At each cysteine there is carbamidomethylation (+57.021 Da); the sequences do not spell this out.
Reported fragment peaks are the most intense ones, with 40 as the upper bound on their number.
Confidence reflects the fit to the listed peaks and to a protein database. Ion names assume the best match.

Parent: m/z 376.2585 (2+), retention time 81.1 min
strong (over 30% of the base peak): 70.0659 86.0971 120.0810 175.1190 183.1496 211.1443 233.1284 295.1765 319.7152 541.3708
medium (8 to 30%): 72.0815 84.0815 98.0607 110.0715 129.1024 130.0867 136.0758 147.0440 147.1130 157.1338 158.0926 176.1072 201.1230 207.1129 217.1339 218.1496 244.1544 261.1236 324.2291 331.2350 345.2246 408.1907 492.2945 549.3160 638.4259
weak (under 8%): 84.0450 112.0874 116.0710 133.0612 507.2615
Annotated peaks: 86.10 = immonium L/I | 70.07 = immonium P | 319.72 = y6++ | 211.14 = b2 | 183.15 = a2 | 541.37 = y5 | 147.11 = y1 | 129.10 = y1-H2O | 84.08 = immonium K-NH3 | 324.23 = int. PLL | 331.24 = y3 | 130.09 = y1-NH3 | 638.43 = y6 | 201.12 = y2-NH3 | 218.15 = y2
Possible peptides:
  LPPLLAK, probability 99%
Formula: C37H66N8O8
Monoisotopic mass: 750.5004 Da
Share of listed intensity explained: 57%
Bond coverage: 5 of 6
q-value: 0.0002
Neutral mass: 750.502 Da

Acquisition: Species listed for the study: Caenorhabditis elegans and Homo sapiens. The peptides result from digestion with trypsin. Run on Q Exactive HF, fragmented with HCD.